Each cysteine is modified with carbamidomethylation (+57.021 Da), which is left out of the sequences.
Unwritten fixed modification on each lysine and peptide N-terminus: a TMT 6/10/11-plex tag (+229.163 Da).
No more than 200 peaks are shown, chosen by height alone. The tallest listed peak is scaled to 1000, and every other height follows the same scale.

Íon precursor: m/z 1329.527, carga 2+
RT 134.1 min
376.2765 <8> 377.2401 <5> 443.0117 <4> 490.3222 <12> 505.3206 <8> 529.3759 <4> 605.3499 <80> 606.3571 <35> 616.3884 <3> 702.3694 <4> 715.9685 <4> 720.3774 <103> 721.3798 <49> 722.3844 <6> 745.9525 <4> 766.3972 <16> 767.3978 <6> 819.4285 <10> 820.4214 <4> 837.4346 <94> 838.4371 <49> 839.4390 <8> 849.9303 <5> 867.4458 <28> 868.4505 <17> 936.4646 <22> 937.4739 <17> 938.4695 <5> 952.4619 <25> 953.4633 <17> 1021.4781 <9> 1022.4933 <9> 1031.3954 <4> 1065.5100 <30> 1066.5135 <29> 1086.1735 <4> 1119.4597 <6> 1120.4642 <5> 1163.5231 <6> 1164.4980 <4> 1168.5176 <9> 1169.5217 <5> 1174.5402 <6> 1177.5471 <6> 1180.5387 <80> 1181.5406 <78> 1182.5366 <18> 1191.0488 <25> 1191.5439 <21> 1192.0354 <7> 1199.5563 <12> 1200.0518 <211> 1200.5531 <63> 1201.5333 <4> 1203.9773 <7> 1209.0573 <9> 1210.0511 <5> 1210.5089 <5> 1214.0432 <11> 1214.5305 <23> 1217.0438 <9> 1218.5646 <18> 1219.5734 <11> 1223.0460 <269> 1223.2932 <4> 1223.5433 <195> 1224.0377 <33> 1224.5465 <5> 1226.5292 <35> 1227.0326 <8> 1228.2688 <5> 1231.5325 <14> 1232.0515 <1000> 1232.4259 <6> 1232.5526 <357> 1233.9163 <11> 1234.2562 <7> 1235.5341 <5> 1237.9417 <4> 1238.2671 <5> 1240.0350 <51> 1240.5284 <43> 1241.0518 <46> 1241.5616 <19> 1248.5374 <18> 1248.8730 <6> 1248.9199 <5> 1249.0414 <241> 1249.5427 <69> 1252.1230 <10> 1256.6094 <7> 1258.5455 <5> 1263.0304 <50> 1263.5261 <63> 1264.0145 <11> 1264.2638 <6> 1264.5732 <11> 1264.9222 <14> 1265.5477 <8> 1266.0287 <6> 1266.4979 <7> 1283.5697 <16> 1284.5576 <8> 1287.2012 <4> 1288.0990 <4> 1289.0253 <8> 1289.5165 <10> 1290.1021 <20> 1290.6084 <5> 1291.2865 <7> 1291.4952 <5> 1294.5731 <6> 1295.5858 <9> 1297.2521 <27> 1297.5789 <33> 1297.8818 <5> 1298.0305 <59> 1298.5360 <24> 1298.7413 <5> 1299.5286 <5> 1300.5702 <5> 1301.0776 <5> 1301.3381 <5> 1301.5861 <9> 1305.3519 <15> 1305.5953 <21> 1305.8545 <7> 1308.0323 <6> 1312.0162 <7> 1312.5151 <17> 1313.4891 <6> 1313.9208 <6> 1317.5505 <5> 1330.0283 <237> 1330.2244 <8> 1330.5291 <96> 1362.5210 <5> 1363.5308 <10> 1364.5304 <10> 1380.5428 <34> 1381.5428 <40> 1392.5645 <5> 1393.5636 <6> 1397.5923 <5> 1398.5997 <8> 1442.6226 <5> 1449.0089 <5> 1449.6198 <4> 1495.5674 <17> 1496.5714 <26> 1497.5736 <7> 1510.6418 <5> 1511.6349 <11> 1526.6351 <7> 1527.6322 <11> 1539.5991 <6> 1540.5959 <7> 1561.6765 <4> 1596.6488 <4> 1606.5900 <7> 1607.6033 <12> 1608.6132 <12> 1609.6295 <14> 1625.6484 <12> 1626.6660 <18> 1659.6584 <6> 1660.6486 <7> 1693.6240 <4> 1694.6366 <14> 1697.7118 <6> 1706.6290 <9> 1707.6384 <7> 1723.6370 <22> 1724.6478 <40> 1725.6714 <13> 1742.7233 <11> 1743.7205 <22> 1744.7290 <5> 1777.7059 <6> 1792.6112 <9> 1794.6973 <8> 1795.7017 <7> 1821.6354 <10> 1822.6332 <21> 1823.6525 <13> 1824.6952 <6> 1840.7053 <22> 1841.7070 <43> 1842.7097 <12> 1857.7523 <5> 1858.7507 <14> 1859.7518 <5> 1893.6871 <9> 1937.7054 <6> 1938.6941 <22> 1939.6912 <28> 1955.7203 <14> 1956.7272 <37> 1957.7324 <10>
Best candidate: FLDDFS[Phospho]EDNM[Oxidation]S[Phospho]DACTEK
Confidence in the match: near certain, 99%
PTMs: phosphorylation on S6, oxidation on M10 and phosphorylation on S11; Molecular formula: C99[13C]8H164N22[15N]2O46P2S2; Theoretical neutral mass: 2657.0357 Da; Intensity explained: 23%; Bonds covered: 14 of 16; Protein's organism: Plasmodium falciparum; Residues whose order the peaks leave open: S6-E7, C14-T15
What each peak is: 376.2765 = y1 | 505.3206 = y2 | 766.3972 = y4 | 837.4346 = y5 | 952.4619 = y6 | 1119.4597 = y7 | 1266.4979 = y8 | 1380.5428 = y9 | 1495.5674 = y10 | 377.2401 = b1 | 490.3222 = b2 | 605.3499 = b3 | 720.3774 = b4 | 867.4458 = b5 | 1392.5645 = b9 | 1539.5991 = b10 | 819.4285 = y5-H2O | 1021.4781 = y7-H3PO4 | 1168.5176 = y8-H3PO4 | 1362.5210 = y9-H2O | 1397.5923 = y10-H3PO4 | 1526.6351 = y11-H3PO4 | 1606.5900 = y11-H2O | 1693.6240 = y12-H3PO4 | 1840.7053 = y13-H3PO4 | 1955.7203 = y14-H3PO4 | 702.3694 = b4-H2O | 936.4646 = b6-H3PO4 | 1065.5100 = b7-H3PO4 | 1180.5387 = b8-H3PO4 | 1294.5731 = b9-H3PO4 | 1723.6370 = b12-H3PO4 | 606.3571 = b3 isotope | 721.3798 = b4 isotope | 722.3844 = b4 2nd isotope | 767.3978 = y4 isotope | 838.4371 = y5 isotope | 839.4390 = y5 2nd isotope | 868.4505 = b5 isotope | 937.4739 = b6-H3PO4 isotope | 938.4695 = b6-H3PO4 2nd isotope | 953.4633 = y6 isotope | 1066.5135 = b7-H3PO4 isotope | 1120.4642 = y7 isotope | 1169.5217 = y8-H3PO4 isotope | 1181.5406 = b8-H3PO4 isotope | 1182.5366 = b8-H3PO4 2nd isotope | 1295.5858 = b9-H3PO4 isotope | 1381.5428 = y9 isotope | 1393.5636 = b9 isotope | 1398.5997 = y10-H3PO4 isotope | 1496.5714 = y10 isotope | 1497.5736 = y10 2nd isotope | 1527.6322 = y11-H3PO4 isotope | 1540.5959 = b10 isotope | 1607.6033 = y11-H2O isotope | 1608.6132 = y11-H2O 2nd isotope | 1609.6295 = y11-H2O 3rd isotope | 1724.6478 = b12-H3PO4 isotope | 1841.7070 = y13-H3PO4 isotope | 1842.7097 = y13-H3PO4 2nd isotope

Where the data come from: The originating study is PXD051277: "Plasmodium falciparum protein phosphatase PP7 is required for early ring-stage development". The sample was sourced from Plasmodium falciparum 3D7. Recorded for this sample: strain: 3D7 DiCre PP7-HA:loxP; material: schizonts (saponin-lysed parasite pellet); medium: RPMI 1640 with Albumax II in human erythrocytes; extract: SMOAC phosphopeptide enrichment, basic reversed-phase fractionation; tmt channels: vehicle (DMSO) vs rapamycin-induced PP7 disruption, 5 each; fraction: fraction 4. Protease: trypsin. Mass spectrometer Orbitrap Eclipse, fragmentation CID.